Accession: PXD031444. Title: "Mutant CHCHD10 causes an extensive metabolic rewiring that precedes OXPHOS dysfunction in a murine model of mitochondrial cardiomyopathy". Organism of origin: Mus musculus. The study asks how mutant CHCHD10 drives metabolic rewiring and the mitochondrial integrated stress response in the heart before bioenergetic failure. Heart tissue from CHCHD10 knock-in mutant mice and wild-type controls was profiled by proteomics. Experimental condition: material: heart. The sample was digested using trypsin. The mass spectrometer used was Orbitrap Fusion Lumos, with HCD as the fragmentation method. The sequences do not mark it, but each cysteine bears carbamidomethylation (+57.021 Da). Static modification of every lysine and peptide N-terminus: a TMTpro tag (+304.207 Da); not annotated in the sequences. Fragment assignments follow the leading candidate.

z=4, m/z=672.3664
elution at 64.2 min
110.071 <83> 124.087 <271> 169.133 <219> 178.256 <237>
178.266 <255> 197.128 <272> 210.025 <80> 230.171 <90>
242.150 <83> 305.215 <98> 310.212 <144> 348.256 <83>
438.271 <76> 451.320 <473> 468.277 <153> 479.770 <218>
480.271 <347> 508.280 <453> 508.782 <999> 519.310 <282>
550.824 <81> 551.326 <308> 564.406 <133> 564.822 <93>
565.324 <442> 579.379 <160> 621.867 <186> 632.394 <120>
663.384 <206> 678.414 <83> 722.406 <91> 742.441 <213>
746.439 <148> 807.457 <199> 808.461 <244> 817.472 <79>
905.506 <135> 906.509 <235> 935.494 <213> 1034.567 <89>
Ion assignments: imm H = 110.071 | tag ion = 305.215 | y1 = 451.320 | y5-H2O^2+ = 508.782 | b2 = 519.310 | y2 = 564.406 | b3 = 632.394 | y9^2+ = 722.406 | b4 = 746.439 | b5 = 817.472 | y13^2+ = 935.494 | y5 = 1034.567
Proposed peptides:
- VDINAPDVDVRGPDW(diox)HLK (confidence 40%)
Precursor neutral mass: 2685.436 Da